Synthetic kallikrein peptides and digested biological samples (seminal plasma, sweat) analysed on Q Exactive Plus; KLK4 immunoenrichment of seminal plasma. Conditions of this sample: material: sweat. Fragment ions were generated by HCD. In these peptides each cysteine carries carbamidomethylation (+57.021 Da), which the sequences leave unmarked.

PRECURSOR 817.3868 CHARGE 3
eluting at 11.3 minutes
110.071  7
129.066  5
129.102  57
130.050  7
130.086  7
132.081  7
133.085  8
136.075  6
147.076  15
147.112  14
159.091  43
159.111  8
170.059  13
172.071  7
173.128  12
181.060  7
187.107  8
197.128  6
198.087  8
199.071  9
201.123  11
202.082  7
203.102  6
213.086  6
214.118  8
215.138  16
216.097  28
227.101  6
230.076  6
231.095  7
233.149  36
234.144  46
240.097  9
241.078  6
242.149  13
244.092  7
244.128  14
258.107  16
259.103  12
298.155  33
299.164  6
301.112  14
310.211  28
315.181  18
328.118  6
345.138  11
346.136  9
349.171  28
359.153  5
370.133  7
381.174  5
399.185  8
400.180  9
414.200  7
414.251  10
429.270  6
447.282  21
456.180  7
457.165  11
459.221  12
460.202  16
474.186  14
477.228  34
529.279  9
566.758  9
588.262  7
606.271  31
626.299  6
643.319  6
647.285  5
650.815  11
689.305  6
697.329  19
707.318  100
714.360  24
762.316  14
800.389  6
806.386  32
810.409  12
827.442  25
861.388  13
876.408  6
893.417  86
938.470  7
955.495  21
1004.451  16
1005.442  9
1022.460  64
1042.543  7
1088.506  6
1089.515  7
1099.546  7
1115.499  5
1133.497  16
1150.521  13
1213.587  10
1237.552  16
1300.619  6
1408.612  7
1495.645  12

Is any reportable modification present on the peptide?
No.

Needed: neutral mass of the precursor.
By the relation M = (m/z − 1.00728) × 3, M is 2449.139 Da.

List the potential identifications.
- WKVDNALQSGNSQESVTEQDSK: 99%

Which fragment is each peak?
129.102 y1-H2O | 130.086 y1-NH3 | 147.112 y1 | 159.091 W immonium | 159.111 internal-SV-CO | 172.071 internal-GN | 173.128 internal-VT-CO | 187.107 internal-SV | 198.087 internal-QS-H2O | 201.123 internal-VT | 202.082 internal-NS | 203.102 internal-TE-CO | 213.086 internal-TE-H2O | 216.097 internal-QS | 230.076 internal-DN | 231.095 internal-TE | 234.144 y2 | 240.097 internal-QE-H2O | 242.149 internal-LQ | 244.092 internal-QD | 258.107 internal-QE | 259.103 internal-SGN | 298.155 b2-NH3 | 301.112 internal-DNA | 315.181 b2 | 345.138 internal-SQE | 346.136 internal-SGNS | 349.171 y3 | 359.153 internal-TEQ | 400.180 internal-VDNA | 414.200 internal-DNAL | 414.251 b3 | 459.221 y4-H2O | 460.202 y4-NH3 | 477.228 y4 | 529.279 b4 | 566.758 y10-H2O++ | 588.262 y5-H2O | 606.271 y5 | 643.319 b5 | 650.815 b12++ | 689.305 y6-H2O | 697.329 b6-NH3 | 707.318 y6 | 714.360 b6 | 806.386 y7 | 810.409 b7-NH3 | 827.442 b7 | 893.417 y8 | 938.470 b8-NH3 | 955.495 b8 | 1004.451 y9-H2O | 1005.442 y9-NH3 | 1022.460 y9 | 1099.546 b10 | 1133.497 y10-NH3 | 1150.521 y10 | 1213.587 b11 | 1237.552 y11 | 1300.619 b12 | 1408.612 y13 | 1495.645 y14

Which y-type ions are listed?
y1, y2, y3, y4, y5, y6, y7, y8, y9, y10, y11, y13 and y14.

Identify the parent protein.
Immunoglobulin kappa constant (IGKC, P01834), residues 41 to 62 (shared; other genes: 1).